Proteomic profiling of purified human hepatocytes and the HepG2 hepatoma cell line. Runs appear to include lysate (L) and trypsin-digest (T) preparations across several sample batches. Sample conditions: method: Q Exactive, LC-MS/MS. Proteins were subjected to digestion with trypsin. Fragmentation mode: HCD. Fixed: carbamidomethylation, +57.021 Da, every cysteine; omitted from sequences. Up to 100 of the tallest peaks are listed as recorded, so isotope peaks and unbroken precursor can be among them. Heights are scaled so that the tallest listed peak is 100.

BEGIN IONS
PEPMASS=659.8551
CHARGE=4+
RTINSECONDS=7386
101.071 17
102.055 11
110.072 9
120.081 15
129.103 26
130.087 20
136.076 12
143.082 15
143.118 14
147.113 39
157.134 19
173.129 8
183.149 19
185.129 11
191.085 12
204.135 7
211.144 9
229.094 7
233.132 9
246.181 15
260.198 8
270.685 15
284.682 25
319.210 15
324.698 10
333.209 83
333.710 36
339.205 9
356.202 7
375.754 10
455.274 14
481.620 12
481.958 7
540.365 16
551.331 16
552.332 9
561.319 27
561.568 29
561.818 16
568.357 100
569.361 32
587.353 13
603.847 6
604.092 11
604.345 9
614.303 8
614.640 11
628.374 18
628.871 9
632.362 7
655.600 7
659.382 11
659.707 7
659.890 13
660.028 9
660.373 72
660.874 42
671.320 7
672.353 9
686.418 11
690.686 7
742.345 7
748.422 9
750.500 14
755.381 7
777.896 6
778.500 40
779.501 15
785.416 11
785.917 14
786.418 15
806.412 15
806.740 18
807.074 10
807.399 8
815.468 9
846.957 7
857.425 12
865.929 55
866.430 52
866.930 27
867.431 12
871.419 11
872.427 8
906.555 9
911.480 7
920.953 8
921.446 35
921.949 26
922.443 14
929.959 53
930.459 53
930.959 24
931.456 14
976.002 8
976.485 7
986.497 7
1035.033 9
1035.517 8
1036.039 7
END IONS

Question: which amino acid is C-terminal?
The residue is lysine (K).

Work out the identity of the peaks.
147.113 = y1, 246.181 = y2, 587.353 = y5, 686.418 = y6, 815.468 = y7, 672.353 = y11++, 785.917 = y13++, 865.929 = y14++, 929.959 = y15++, 986.497 = y16++, 1035.033 = y17++, 356.202 = b3, 455.274 = b4, 568.357 = b5, 284.682 = b5++, 333.209 = b6++, 778.500 = b7, 906.555 = b8, 846.957 = b14++, 911.480 = b15++, 976.002 = b16++, 129.103 = y1-H2O, 130.087 = y1-NH3, 857.425 = y14-NH3++, 920.953 = y15-H2O++, 921.446 = y15-NH3++, 551.331 = b5-NH3, 324.698 = b6-NH3++, 101.071 = a1, 540.365 = a5, 750.500 = a7, 655.600 = prec-NH3++++, 183.149 = internal IP-CO, 211.144 = internal IP, 229.094 = internal NN, 339.205 = internal PIQ, 102.055 = imm E, 333.710 = b6++ isotope, 552.332 = b5-NH3 isotope, 569.361 = b5 isotope, 779.501 = b7 isotope, 786.418 = y13++ isotope, 866.430 = y14++ isotope, 866.930 = y14++ 2nd isotope, 867.431 = y14++ 3rd isotope, 921.949 = y15-NH3++ isotope, 922.443 = y15-NH3++ 2nd isotope, 930.459 = y15++ isotope, 930.959 = y15++ 2nd isotope, 931.456 = y15++ 3rd isotope

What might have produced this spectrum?
QARVIPIQCNIRNEEEVNNLVK 0.99

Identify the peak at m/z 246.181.
m/z 246.181 = y2; the last 2 residues (VK), charge 1+.

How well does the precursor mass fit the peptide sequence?
The m/z calculates to 659.8539, so the error is +1.8 ppm.

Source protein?
Peroxisomal trans-2-enoyl-CoA reductase (PECR, Q9BY49), residues 71 to 92.

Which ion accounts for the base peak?
That's b5 at m/z 568.357, in other words the first 5 residues (QARVI), charge 1+.